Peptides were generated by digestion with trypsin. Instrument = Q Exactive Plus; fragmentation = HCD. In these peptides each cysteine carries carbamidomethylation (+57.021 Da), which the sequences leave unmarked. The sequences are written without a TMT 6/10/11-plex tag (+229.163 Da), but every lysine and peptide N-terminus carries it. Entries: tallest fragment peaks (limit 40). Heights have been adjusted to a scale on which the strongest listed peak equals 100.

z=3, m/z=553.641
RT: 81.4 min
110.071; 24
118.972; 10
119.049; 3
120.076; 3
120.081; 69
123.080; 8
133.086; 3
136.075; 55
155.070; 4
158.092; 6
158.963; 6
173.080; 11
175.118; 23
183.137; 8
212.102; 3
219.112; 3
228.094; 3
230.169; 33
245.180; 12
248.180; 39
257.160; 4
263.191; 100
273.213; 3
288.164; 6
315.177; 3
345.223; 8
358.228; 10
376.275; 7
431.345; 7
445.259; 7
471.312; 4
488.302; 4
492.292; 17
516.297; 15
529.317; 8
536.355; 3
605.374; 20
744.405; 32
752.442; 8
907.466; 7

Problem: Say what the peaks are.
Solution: 175.12 is y1 | 345.22 is y3 | 492.29 is y4 | 605.37 is y5 | 752.44 is y6 | 358.23 is b1 | 445.26 is b2 | 516.30 is b3 | 744.41 is b5 | 907.47 is b6 | 158.09 is y1-NH3 | 257.16 is y2-NH3 | 488.30 is a3 | 219.11 is int FA | 120.08 is imm F | 136.08 is imm Y | 230.17 is whole tag

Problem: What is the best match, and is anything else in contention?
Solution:
#1 QSALDYFLFAVR - 99%

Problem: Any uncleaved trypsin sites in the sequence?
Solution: Zero missed sites.

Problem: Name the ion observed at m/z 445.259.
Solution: m/z 445.259: b2, the first 2 residues (QS), charge 1+.